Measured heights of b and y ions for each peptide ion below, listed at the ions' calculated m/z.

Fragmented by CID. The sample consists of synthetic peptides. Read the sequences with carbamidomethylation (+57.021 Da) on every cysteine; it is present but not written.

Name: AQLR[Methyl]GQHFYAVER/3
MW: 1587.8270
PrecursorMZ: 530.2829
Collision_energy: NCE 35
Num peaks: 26
175.119 6 y1
200.103 3 b2
242.156 2 b4(2+)
304.162 6 y2
313.187 1 b3
392.703 4 y6(2+)
403.230 70 y3
461.233 16 y7(2+)
474.267 47 y4
476.759 71 b8(2+)
483.304 2 b4
525.262 1 y8(2+)
540.325 3 b5
553.773 4 y9(2+)
558.291 23 b9(2+)
593.809 18 b10(2+)
637.330 100 y5
638.831 4 y10(2+)
643.344 10 b11(2+)
668.384 16 b6
695.373 24 y11(2+)
707.865 16 b12(2+)
759.402 2 y12(2+)
784.399 52 y6
805.443 20 b7
921.458 2 y7

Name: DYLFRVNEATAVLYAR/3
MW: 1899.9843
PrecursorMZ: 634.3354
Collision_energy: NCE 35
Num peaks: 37
246.156 7 y2
261.655 2 y4(2+)
279.098 12 b2
311.190 2 y5(2+)
346.708 2 y6(2+)
392.182 7 b3
397.232 5 y7(2+)
409.219 80 y3
432.751 2 y8(2+)
454.735 1 b7(2+)
497.272 2 y9(2+)
519.256 12 b8(2+)
522.303 66 y4
539.250 15 b4
554.775 32 b9(2+)
603.828 7 y11(2+)
605.299 34 b10(2+)
621.372 56 y5
640.817 18 b11(2+)
681.878 33 y12(2+)
690.351 100 b12(2+)
692.409 28 y6
695.351 3 b5
746.893 82 b13(2+)
755.412 23 y13(2+)
793.457 22 y7
794.420 12 b6
811.954 33 y14(2+)
828.425 26 b14(2+)
863.944 4 b15(2+)
864.494 14 y8
908.462 3 b7
993.536 2 y9
1037.505 4 b8
1108.542 4 b9
1209.590 2 b10
1280.627 3 b11

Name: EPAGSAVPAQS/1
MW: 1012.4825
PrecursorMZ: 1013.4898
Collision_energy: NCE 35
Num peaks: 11
402.198 76 y4
501.267 9 y5
513.230 7 b6
572.304 2 y6
612.299 100 b7
709.352 1 b8
716.357 4 y8
780.389 7 b9
787.394 4 y9
884.447 1 y10
908.447 43 b10

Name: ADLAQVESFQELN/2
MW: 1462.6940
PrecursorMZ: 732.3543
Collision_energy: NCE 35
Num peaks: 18
246.145 6 y2
300.155 10 b3
371.193 21 b4
375.187 16 y3
499.251 48 b5
503.246 27 y4
598.320 92 b6
650.314 44 y5
737.346 8 y6
814.394 17 b8
866.389 100 y7
961.463 33 b9
965.457 75 y8
1089.521 24 b10
1093.516 21 y9
1164.553 10 y10
1218.564 35 b11
1331.648 35 b12

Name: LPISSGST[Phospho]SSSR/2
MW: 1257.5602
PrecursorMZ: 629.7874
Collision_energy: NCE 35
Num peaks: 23
211.144 17 b2
262.151 5 y2
324.228 20 b3
349.183 10 y3
411.260 16 b4
424.661 3 y8(2+)
436.215 42 y4
468.177 4 y9(2+)
498.292 14 b5
524.719 29 y10(2+)
555.314 13 b6
573.245 100 y11(2+)
617.229 4 y5
642.346 5 b7
704.261 6 y6
761.283 27 y7
823.360 2 b8
848.315 33 y8
910.392 2 b9
935.347 74 y9
997.424 2 b10
1048.431 31 y10
1145.483 2 y11

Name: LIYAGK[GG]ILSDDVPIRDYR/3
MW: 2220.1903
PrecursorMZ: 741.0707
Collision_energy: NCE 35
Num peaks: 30
227.175 4 b2
338.182 75 y2
390.239 7 b3
410.227 7 y6(2+)
459.761 35 y7(2+)
461.276 6 b4
517.275 8 y8(2+)
518.297 3 b5
574.788 4 y9(2+)
609.310 1 y4
618.304 25 y10(2+)
674.846 32 y11(2+)
722.394 8 y5
731.388 17 y12(2+)
760.435 8 b6
819.447 1 y6
852.457 11 y13(2+)
873.519 7 b7
880.968 100 y14(2+)
916.487 92 y15(2+)
918.516 15 y7
942.515 63 b16(2+)
986.603 7 b8
998.018 87 y16(2+)
1033.542 4 y8
1054.560 4 y17(2+)
1073.635 3 b9
1188.662 3 b10
1303.689 8 b11
1402.758 6 b12

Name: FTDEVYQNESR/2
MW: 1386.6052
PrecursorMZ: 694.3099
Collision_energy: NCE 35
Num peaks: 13
249.123 9 b2
262.151 3 y2
364.150 8 b3
448.217 3 y7(2+)
493.193 22 b4
570.252 5 y9(2+)
592.261 32 b5
620.776 10 y10(2+)
796.358 100 y6
895.427 38 y7
1024.469 15 y8
1139.496 38 y9
1240.544 1 y10

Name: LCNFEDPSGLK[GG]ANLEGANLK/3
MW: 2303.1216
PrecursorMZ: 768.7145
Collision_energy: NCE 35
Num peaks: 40
260.197 2 y2
274.122 18 b2
372.716 1 y7(2+)
374.240 6 y3
388.165 6 b3
429.738 1 y8(2+)
445.277 3 y4
502.298 23 y5
535.233 10 b4
586.325 29 y10(2+)
631.341 36 y6
642.867 6 y11(2+)
664.276 8 b5
671.378 15 y12(2+)
688.319 8 b11(2+)
714.894 13 y13(2+)
723.838 6 b12(2+)
744.425 22 y7
779.303 13 b6
780.859 4 b13(2+)
820.934 28 y15(2+)
837.401 7 b14(2+)
858.468 25 y8
876.356 13 b7
885.455 24 y16(2+)
901.923 3 b15(2+)
929.505 38 y9
930.433 16 b16(2+)
958.989 38 y17(2+)
963.388 4 b8
965.952 2 b17(2+)
1016.011 100 y18(2+)
1020.409 6 b9
1022.973 4 b18(2+)
1079.515 3 b19(2+)
1096.026 13 y19(2+)
1133.493 9 b10
1171.643 13 y10
1341.749 2 y12
1525.833 3 y14

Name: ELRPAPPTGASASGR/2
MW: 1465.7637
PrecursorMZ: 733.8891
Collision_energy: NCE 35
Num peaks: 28
319.172 1 y3
353.678 1 y8(2+)
381.219 5 b7(2+)
399.235 17 b3
402.204 2 y9(2+)
450.730 13 y10(2+)
460.253 1 b9(2+)
477.242 1 y5
496.288 1 b4
534.775 2 y12(2+)
539.288 4 b11(2+)
567.325 7 b5
605.300 4 y7
612.826 7 y13(2+)
646.833 2 b14(2+)
669.368 100 y14(2+)
706.348 2 y8
761.430 1 b7
803.401 4 y9
862.478 2 b8
900.453 19 y10
971.490 1 y11
990.537 3 b10
1068.543 70 y12
1077.569 2 b11
1148.606 4 b12
1235.638 2 b13
1292.659 3 b14

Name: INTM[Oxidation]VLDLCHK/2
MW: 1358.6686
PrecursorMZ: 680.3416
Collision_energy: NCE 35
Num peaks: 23
228.134 3 b2
284.172 4 y2
329.182 2 b3
393.202 2 y6(2+)
442.737 1 y7(2+)
444.202 11 y3
476.217 4 b4
516.254 4 y8(2+)
557.286 39 y4
566.778 51 y9(2+)
575.286 7 b5
607.289 6 b10(2+)
623.800 11 y10(2+)
672.313 100 y5
688.370 4 b6
785.397 25 y6
803.397 12 b7
884.466 16 y7
916.481 4 b8
1031.501 6 y8
1076.511 2 b9
1132.549 10 y9
1213.570 6 b10

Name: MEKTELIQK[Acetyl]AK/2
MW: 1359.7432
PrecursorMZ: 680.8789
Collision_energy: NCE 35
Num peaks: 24
218.150 2 y2
261.090 6 b2
371.745 1 y6(2+)
388.255 15 y3
389.185 13 b3
436.266 1 y7(2+)
490.233 18 b4
516.314 32 y4
550.837 100 y9(2+)
572.308 4 b9(2+)
607.826 3 b10(2+)
615.359 13 y10(2+)
619.276 14 b5
629.398 40 y5
732.360 18 b6
742.482 40 y6
845.444 25 b7
871.525 52 y7
972.572 97 y8
973.502 36 b8
1100.667 13 y9
1143.608 7 b9
1214.645 11 b10
1229.710 2 y10

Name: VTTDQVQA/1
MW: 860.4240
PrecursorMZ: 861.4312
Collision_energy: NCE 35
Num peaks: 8
417.198 3 b4
445.241 3 y4
545.257 19 b5
560.267 3 y5
644.325 100 b6
661.315 12 y6
762.363 1 y7
772.384 71 b7

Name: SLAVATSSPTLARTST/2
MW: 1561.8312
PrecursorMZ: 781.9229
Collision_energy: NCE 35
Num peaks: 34
272.160 11 b3
308.145 2 y3
371.229 10 b4
423.738 1 y8(2+)
442.266 11 b5
464.246 28 y4
510.770 1 y10(2+)
535.283 27 y5
543.314 9 b6
561.293 3 y11(2+)
596.812 4 y12(2+)
628.354 12 b13(2+)
630.346 25 b7
646.346 13 y13(2+)
648.367 11 y6
678.878 19 b14(2+)
681.865 24 y14(2+)
717.378 16 b8
722.394 100 b15(2+)
738.407 3 y15(2+)
749.415 7 y7
814.430 5 b9
846.468 98 y8
915.478 6 b10
933.500 64 y9
1020.532 39 y10
1028.562 9 b11
1099.599 12 b12
1121.580 40 y11
1192.617 40 y12
1255.700 14 b13
1291.685 4 y13
1356.748 4 b14
1362.722 2 y14